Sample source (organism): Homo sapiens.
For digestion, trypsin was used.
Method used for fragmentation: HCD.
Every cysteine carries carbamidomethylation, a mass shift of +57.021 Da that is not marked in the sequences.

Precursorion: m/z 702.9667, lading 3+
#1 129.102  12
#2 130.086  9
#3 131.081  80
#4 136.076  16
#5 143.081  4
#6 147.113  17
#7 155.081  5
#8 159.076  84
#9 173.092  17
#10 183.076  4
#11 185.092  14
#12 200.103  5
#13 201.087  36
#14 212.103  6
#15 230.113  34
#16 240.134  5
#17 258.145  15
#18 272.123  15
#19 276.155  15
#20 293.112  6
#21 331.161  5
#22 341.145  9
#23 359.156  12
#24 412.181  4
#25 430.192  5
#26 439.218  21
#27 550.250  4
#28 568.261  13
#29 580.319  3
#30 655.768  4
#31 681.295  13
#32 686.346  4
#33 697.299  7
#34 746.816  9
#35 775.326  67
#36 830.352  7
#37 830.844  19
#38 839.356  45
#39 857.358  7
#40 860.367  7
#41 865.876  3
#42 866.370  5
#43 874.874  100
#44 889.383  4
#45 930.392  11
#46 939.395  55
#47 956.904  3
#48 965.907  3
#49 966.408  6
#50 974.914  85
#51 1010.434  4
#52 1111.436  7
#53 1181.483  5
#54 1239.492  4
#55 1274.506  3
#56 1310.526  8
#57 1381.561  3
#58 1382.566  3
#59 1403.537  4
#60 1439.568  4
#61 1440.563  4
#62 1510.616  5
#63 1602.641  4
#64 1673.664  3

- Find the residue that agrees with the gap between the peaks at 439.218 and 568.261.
  With a residue mass of 129.043, glutamate (E) matches the gap of 129.043.

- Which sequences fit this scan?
  SAAEAQGMSREEYEEYQ(+0.98)K
Estimated confidence: 99%

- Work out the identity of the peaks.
  y1-H2O+ 129.102; y1-NH3+ 130.086; a2+ 131.081; imm(Y) 136.076; internal AA 143.081; y1+ 147.113; b2+ 159.076; internal AE-CO 173.092; internal AE-H2O 183.076; internal AQ 200.103; internal AE 201.087; b3-H2O+ 212.103; b3+ 230.113; y2-H2O+ 258.145; internal AAE 272.123; y2+ 276.155; internal EY 293.112; a4+ 331.161; b4-H2O+ 341.145; b4+ 359.156; b5-H2O+ 412.181; b5+ 430.192; y3+ 439.218; y4-H2O+ 550.250; y4+ 568.261; y10++ 681.295; y5+ 697.299; y11++ 746.816; y12++ 775.326; y13-H2O++ 830.352; y13-NH3++ 830.844; y13++ 839.356; y6+ 860.367; y14-H2O++ 865.876; y14-H2O++ isotope 866.370; y14++ 874.874; y15-H2O++ 930.392; y15++ 939.395; y16-H2O++ 965.907; y16-NH3++ 966.408; y16++ 974.914; y17++ 1010.434

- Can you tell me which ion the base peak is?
  m/z 874.874 represents y14++, namely the last 14 residues (AQGMSREEYEEYQK), charge 2+.

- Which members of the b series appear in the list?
  b2, b3, b4 and b5.

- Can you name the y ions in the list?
  y1, y2, y3, y4, y5, y6, y10, y11, y12, y13, y14, y15, y16 and y17.